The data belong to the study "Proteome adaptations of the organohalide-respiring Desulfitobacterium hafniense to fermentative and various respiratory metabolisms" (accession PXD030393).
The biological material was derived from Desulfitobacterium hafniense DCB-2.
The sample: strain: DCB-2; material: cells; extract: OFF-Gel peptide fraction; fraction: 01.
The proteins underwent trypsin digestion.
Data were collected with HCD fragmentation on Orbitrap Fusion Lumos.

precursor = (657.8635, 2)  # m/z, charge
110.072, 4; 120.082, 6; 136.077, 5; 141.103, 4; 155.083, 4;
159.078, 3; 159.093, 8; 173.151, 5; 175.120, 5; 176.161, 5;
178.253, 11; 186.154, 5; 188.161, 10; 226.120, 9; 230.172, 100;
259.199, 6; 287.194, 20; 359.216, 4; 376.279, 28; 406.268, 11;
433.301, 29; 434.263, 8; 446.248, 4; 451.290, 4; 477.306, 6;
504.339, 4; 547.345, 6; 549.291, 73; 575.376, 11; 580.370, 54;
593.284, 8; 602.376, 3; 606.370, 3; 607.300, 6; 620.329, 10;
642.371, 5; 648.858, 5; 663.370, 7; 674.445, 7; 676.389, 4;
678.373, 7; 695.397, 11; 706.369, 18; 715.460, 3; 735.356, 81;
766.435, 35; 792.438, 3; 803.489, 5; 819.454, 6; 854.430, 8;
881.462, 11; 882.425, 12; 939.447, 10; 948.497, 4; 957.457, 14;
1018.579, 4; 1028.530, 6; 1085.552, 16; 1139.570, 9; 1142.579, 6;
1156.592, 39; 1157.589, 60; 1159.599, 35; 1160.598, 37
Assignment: [TMT6plex]-GFDADFGK[TMT6plex]
ID confidence: 0.99
Next best: -
PTMs: a TMT 6/10/11-plex tag on the N-terminus and a TMT 6/10/11-plex tag on K8
Formula: C55[13C]8H93N11[15N]2O17
Precursor error: +7.8 ppm
Explained intensity: 56%
Cleavages seen: 7 of 7
Protein match: Fumarate reductase/succinate dehydrogenase flavoprotein domain protein (Dhaf_1103, B8FZT9)
Protein's organism: Desulfitobacterium hafniense
Residues the ladder does not order: none
Annotation:
cleaved tag	230.17
b5	735.36
b3	549.29
y3	580.37
y5	766.44
y2	433.30
y1	376.28
b1	287.19
b6	882.43
a2	406.27
y4	695.40
y6	881.46
b7	939.45
b4	620.33
b2	434.26
a6	854.43
y4-NH3	678.37
y7	1028.53
a1	259.20
immonium F	120.08
p-H2O^2+	648.86